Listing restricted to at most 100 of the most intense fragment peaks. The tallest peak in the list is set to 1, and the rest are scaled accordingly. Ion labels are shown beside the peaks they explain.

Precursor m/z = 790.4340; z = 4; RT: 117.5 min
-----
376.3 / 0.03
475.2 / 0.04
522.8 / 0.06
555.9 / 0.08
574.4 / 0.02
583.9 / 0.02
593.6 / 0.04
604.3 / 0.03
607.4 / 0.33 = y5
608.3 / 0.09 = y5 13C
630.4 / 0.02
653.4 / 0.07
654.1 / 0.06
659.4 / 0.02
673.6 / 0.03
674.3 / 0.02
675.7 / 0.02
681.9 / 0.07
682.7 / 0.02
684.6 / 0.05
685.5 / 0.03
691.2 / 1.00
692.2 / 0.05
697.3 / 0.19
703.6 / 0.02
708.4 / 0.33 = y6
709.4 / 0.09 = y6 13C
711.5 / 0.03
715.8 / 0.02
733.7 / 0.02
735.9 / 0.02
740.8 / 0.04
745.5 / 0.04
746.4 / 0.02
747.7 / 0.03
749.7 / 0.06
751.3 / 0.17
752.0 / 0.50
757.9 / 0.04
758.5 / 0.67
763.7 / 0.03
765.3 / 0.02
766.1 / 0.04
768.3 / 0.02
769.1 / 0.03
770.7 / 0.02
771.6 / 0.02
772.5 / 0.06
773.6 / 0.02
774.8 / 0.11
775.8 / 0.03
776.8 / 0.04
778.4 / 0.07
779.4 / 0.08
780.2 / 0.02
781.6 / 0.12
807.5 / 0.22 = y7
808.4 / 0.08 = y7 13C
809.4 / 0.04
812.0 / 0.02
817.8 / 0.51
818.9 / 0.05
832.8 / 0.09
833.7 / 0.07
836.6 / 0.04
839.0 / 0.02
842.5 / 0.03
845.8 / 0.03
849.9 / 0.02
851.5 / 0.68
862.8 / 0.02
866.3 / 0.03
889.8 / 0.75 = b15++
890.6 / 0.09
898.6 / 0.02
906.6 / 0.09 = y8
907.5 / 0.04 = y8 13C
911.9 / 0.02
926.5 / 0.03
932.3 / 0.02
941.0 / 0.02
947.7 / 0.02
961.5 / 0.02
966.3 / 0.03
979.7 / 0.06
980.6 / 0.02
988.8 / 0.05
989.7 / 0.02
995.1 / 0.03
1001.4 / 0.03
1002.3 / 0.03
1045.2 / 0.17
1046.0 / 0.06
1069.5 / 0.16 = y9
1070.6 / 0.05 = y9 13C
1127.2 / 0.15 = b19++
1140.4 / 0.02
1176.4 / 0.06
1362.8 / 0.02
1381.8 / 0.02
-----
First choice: (+229.16)-R(+0.98)PPPAPAQPPEPEALPTIYVVTPTYAR [possible]; alternatively (+229.16)-RPPPAPAQPPEPEALPTIYVVTPTYAR picked at isotope +1 [unlikely]; alternatively (+229.16)-RPPPAPAQ(+0.98)PPEPEALPTIYVVTPTYAR [unlikely]

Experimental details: The sample under study is from Homo sapiens. The enzyme used for digestion was trypsin. Peptides were fragmented with CID and the spectra were recorded on Orbitrap Fusion Lumos. Expect fragment mass errors of up to 0.5 m/z.